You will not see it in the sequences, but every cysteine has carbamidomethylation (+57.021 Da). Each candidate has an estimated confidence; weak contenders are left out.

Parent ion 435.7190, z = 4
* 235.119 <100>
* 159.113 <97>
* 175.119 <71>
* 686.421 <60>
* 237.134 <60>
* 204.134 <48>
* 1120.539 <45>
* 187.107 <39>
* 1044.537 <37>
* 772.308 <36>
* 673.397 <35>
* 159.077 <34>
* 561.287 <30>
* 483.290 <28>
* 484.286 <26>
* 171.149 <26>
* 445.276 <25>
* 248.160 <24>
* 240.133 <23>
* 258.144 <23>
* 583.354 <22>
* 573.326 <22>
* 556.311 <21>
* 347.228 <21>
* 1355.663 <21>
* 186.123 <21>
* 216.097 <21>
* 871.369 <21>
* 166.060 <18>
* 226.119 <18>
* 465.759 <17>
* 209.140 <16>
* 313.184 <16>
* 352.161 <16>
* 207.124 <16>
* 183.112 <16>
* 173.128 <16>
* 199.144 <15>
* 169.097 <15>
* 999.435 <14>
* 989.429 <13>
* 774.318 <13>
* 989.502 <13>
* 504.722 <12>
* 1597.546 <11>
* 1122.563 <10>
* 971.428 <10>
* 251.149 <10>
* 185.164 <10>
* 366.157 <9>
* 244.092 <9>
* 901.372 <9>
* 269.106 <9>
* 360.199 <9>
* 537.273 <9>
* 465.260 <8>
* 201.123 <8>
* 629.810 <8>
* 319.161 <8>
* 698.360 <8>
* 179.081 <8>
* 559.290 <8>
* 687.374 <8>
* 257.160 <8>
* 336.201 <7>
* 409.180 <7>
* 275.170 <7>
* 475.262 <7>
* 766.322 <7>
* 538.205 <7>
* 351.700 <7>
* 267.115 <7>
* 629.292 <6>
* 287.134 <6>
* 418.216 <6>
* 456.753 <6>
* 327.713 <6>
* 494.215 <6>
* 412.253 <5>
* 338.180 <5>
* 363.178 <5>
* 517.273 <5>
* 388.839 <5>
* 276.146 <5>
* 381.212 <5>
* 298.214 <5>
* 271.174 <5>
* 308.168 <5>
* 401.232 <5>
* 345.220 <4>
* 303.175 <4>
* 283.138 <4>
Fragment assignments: a2 (159.11) | b2-H2O (169.10) | b2 (187.11) | internal SAG (216.10) | internal GAP (226.12) | b3-H2O (240.13) | y2 (248.16) | b3 (258.14) | internal SAGA (287.13) | internal VHV (336.20) | internal HVT (338.18) | y3 (347.23) | internal DVH (352.16) | internal GAPH (363.18) | internal PHM (366.16) | y4 (484.29) | y5 (583.35) | internal PHMYQD (772.31) | y8 (989.50) | y9 (1120.54)
Leading candidate: VSAGAPHMYQDVHVTK
Est. probability: 99%
Alternatives: none
Modified residues: none; Calculated monoisotopic mass: 1738.8461 Da; Matched intensity: 29%; Bonds covered: 8 of 15; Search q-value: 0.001; Order not fixed by the main ion series: V1-S2, G4-H7, Y9-D11, T15-K16

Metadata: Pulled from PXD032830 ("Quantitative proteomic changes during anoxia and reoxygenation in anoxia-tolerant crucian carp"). Sample details: organism: Carassius carassius. Proteolysis: trypsin. Source instrument: Q Exactive.